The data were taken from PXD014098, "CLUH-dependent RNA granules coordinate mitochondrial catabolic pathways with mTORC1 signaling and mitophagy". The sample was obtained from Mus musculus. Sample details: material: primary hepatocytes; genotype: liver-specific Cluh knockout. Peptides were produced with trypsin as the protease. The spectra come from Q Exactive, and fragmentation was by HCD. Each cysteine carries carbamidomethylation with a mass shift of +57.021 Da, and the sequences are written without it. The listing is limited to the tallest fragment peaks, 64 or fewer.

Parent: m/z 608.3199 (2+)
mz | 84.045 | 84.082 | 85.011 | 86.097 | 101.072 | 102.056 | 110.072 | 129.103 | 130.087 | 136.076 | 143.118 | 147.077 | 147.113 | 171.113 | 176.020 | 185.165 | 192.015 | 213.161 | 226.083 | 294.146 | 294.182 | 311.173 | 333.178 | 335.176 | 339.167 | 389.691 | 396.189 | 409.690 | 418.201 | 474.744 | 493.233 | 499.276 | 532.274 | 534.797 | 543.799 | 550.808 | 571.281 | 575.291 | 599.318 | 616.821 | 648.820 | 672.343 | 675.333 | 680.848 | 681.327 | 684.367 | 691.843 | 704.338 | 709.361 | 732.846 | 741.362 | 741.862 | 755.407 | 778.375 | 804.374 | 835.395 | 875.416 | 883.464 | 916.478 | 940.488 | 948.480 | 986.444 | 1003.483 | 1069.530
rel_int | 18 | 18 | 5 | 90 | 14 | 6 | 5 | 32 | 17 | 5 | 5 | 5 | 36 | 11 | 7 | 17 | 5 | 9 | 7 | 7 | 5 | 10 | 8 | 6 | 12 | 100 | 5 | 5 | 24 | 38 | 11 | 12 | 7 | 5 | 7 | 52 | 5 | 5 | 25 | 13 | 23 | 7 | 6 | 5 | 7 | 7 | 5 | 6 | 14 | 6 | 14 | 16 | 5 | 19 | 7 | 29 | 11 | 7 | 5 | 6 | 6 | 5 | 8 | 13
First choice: DGERIIAQGEK [high, 99%]
Mods: none
Theoretical neutral mass: 1214.6255 Da
Bond coverage: 7 of 10
Species: Mus musculus
Order not shown by the fragments: G2-I5
Ion assignments:
* 84.05 = imm(E-H2O)
* 84.08 = imm(K-NH3)
* 86.10 = imm(L/I)
* 101.07 = imm(Q)
* 102.06 = imm(E)
* 129.10 = y1-H2O
* 130.09 = y1-NH3
* 147.11 = y1
* 333.18 = y3
* 532.27 = y5
* 550.81 = y10++
* 571.28 = b5
* 599.32 = p-H2O++
* 684.37 = b6
* 755.41 = b7
* 883.46 = b8
* 940.49 = b9
* 1069.53 = b10